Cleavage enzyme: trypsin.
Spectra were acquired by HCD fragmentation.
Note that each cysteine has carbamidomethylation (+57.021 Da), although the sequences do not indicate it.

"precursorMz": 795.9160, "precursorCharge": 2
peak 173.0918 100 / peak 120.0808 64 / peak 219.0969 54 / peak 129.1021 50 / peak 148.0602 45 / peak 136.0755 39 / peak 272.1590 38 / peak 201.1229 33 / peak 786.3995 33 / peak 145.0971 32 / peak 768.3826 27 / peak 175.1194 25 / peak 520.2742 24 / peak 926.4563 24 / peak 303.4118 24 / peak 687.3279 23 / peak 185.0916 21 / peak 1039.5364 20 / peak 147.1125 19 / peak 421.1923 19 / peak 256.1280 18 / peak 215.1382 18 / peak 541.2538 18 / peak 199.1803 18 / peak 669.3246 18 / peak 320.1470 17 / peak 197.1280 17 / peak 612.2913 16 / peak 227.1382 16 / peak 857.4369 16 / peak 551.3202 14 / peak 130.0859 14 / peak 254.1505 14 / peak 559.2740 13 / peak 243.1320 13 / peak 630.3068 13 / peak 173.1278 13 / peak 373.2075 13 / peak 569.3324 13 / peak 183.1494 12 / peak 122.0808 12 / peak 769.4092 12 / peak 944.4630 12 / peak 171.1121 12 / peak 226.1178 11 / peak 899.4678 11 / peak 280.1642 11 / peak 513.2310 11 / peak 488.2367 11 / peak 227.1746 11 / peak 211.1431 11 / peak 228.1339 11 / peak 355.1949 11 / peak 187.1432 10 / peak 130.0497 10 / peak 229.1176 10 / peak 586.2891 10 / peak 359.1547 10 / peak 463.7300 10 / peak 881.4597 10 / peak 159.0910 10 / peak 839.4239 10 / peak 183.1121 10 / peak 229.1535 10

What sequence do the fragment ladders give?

The 2+ precursor at m/z 795.9160 corresponds to a neutral mass of 1589.817 Da.

The y series is read from the C-terminus and starts from water plus a proton (19.018):
y1 148.0602: +129.0424 = E
y2 219.0969: +71.0367 = A
y3 320.1470: +101.0501 = T
y4 421.1923: +101.0453 = T
Remaining mass between the last y ion and MH+: 1169.63 = a stretch of undetermined residues

b ions, from the N-terminus, starting at a proton (1.007):
b2 173.0918: +172.0845 = tentatively A + T, order unknown
b3 272.1590: +99.0672 = V
b4 373.2075: +101.0485 = T
b5 488.2367: +115.0292 = D
b6 559.2740: +71.0373 = A
b7 630.3068: +71.0328 = A
b8 687.3279: +57.0211 = G
b9 786.3995: +99.0716 = V
b10 857.4369: +71.0374 = A
b11 944.4630: +87.0261 = S

Given the precursor mass, the b ion at 944.4630 and the y ion at 421.1923 break bonds that are 226.18 apart: a mass that would fit L/I + L/I

Partial sequence: (172.0845 Da)VTDAAGVAS(226.18 Da)TTAE.

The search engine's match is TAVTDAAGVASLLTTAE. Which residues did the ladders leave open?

172.0845 = TA (calculated 172.085)
226.18 = LL (calculated 226.168)
Its calculated mass is 1589.815 Da, and the precursor gives 1589.817.

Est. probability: 0.99
Fragment matches: y1-H2O at 130.0497, a2 at 145.0971, y1 at 148.0602, internal AV at 171.1121, b2 at 173.0918, internal VT-CO at 173.1278, internal VT-H2O at 183.1121, internal LT-CO at 187.1432, internal LT-H2O at 197.1280, internal LL-CO at 199.1803, internal VT at 201.1229, internal LT at 215.1382, y2 at 219.0969, internal LL at 227.1746, internal AGV at 228.1339, b3-H2O at 254.1505, b3 at 272.1590, y3 at 320.1470, b4-H2O at 355.1949, internal TDAA at 359.1547, b4 at 373.2075, y4 at 421.1923, b5 at 488.2367, b6-H2O at 541.2538, b6 at 559.2740, b7-H2O at 612.2913, b7 at 630.3068, b8-H2O at 669.3246, b8 at 687.3279, b9-H2O at 768.3826, b9 at 786.3995, b10-H2O at 839.4239, b10 at 857.4369, b11-H2O at 926.4563, b11 at 944.4630, b12-H2O at 1039.5364